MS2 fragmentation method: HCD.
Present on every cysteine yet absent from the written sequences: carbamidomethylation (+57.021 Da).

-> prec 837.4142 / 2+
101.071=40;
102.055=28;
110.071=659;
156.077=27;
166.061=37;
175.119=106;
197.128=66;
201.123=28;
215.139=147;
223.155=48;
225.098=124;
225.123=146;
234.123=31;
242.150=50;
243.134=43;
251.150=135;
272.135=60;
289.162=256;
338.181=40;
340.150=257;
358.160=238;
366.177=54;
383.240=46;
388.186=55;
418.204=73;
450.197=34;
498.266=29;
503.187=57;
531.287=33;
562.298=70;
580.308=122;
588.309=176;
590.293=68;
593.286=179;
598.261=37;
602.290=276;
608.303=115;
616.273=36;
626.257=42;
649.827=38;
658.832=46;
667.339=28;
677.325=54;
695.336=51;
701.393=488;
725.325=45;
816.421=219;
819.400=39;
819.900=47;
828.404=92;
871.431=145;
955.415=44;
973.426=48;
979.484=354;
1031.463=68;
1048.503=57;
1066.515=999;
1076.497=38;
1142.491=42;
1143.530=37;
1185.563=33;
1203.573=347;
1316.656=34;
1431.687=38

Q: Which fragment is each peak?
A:
* 1066.52 = y9
* 110.07 = imm. H
* 701.39 = y6
* 979.48 = y8
* 1203.57 = y10
* 602.29 = y10^2
* 340.15 = b3-H2O
* 289.16 = y2
* 358.16 = b3
* 816.42 = y7
* 593.29 = y10-H2O^2
* 588.31 = y5
* 215.14 = a2
* 225.12 = b2-H2O
* 251.15 = int(LH)
* 225.10 = int(HS)
* 580.31 = a5
* 608.30 = b5
* 175.12 = y1
* 828.40 = prec-H2O^2
* 418.20 = y3
* 590.29 = b5-H2O
* 272.14 = y2-NH3
* 503.19 = int(HSYD)
* 1048.50 = y9-H2O
* 366.18 = int(DLH)
* 677.33 = b6-H2O
* 695.34 = b6
* 223.16 = int(LH-CO)
* 973.43 = b8
* 658.83 = y11^2
* 955.42 = b8-H2O
* 243.13 = b2
* 338.18 = int(LHS)
* 1431.69 = y12
* 649.83 = y11-H2O^2
* 1143.53 = b10
* 1316.66 = y11
* 1185.56 = y10-H2O
* 531.29 = y4
* 667.34 = a6
* 102.06 = a1

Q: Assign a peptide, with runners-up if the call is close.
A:
- ELDLHSYDLGIENR (prob. 99%)

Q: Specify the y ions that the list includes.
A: y1, y2, y3, y4, y5, y6, y7, y8, y9, y10, y11 and y12.

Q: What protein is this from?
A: Isocitrate dehydrogenase [NADP] cytoplasmic (IDH1, O75874), residues 36 to 49.

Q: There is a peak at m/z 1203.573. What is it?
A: Identity of m/z 1203.573: y10 - the last 10 residues (HSYDLGIENR), charge 1+.